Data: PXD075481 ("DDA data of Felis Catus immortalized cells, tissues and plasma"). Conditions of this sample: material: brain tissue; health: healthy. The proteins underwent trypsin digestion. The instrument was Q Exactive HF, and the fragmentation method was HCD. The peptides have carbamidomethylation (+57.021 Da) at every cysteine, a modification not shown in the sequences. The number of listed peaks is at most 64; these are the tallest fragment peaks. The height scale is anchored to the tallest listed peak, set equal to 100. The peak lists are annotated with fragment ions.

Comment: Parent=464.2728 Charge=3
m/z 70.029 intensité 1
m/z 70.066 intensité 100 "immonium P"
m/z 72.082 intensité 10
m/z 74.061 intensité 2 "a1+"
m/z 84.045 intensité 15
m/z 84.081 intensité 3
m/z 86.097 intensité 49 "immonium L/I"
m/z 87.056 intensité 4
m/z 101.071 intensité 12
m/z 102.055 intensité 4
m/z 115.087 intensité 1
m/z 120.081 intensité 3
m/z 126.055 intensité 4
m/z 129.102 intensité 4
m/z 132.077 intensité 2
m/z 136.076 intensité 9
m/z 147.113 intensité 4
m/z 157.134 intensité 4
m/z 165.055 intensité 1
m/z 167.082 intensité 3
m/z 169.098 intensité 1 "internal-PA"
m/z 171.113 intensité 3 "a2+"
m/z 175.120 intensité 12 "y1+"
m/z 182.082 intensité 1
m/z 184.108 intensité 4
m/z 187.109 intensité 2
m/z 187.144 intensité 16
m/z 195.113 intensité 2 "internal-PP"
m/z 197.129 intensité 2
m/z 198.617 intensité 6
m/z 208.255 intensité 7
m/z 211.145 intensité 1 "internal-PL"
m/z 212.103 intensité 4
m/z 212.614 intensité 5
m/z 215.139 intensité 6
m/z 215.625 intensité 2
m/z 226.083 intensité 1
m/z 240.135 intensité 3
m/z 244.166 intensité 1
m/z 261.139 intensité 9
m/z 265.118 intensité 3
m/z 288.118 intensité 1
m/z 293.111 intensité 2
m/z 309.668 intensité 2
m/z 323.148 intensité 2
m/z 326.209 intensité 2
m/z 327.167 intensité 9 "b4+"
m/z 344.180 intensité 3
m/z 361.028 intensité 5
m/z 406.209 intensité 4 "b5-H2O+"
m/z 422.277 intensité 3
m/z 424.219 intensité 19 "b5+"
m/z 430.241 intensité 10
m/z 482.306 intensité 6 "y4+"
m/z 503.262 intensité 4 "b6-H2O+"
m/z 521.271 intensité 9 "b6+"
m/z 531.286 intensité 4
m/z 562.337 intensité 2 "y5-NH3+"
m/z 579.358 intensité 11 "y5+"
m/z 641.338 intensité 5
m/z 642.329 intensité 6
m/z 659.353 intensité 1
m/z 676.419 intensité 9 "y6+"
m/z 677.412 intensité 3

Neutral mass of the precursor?
The m/z less the proton mass (1.00728), all multiplied by 3, is 1389.797 Da.

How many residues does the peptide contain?
The peptide has 14 residues.

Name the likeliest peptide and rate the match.
TPAGPPPPPPPPLR (secure)

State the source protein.
WH2 domain-containing protein (WIPF2, A0ABI7ZKU0), residues 367 to 380.

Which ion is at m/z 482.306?
m/z 482.306 is y4+: the last 4 residues (PPLR), charge 1+.